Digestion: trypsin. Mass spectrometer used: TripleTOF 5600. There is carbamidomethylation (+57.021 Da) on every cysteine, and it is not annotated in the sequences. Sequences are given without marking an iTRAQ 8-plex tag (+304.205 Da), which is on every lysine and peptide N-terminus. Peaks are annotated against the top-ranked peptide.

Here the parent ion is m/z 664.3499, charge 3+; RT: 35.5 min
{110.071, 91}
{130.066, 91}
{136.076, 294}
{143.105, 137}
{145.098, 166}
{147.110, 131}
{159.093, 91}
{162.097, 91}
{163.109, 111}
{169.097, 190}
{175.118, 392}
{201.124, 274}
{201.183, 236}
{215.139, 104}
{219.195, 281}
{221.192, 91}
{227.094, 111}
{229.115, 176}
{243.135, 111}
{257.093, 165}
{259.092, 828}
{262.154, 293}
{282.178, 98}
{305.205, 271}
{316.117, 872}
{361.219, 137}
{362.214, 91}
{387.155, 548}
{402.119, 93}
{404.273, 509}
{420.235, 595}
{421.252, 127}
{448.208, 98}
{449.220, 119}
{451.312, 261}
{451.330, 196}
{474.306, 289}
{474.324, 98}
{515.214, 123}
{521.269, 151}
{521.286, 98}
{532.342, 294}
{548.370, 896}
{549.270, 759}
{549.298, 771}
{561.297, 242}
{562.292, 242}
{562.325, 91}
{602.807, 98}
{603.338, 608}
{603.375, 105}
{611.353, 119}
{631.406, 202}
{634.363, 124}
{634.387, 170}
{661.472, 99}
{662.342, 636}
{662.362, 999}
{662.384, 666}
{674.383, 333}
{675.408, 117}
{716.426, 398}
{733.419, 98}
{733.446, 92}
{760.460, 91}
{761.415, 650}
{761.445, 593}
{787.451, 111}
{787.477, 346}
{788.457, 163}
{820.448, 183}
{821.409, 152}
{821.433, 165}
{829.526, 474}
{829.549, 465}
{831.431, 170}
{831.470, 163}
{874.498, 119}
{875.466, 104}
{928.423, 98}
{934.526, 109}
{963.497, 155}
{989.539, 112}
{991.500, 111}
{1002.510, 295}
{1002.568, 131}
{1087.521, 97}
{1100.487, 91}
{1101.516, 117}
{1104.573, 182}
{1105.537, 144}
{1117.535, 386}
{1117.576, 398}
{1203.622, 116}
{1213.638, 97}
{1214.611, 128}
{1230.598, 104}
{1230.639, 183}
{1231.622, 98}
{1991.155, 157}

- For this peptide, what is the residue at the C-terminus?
  The residue is arginine (R).

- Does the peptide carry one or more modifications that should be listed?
  No, none to report.

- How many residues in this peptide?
  Peptide length = 15 residues.

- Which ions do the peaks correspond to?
  y1 +R: 175.118
y2 +S: 262.154
y3 +V: 361.219
y4 +L: 474.306
y5 +E: 603.338
y6 +I: 716.426
y7 +D: 831.470
y9 +GN: 1002.510
y10 +D: 1117.535
y11 +L: 1230.639
b1 +D: 420.235
b2 +E: 549.270
b3 +L: 662.362
b4 +V: 761.445
b5 +L: 874.498
b6 +D: 989.539
a2: 521.286
a3: 634.363

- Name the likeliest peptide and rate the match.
  DELVLDGNDIELVSR
Confidence in the match: 99%

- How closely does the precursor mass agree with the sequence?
  m/z calculated: 664.3581. Resulting error: -12.4 ppm.

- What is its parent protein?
  Large ribosomal subunit protein uL6 alpha-beta domain-containing protein (Ahy_A04g020925, A0A445DIT9), residues 144 to 158 (other genes whose proteins hold it: 1).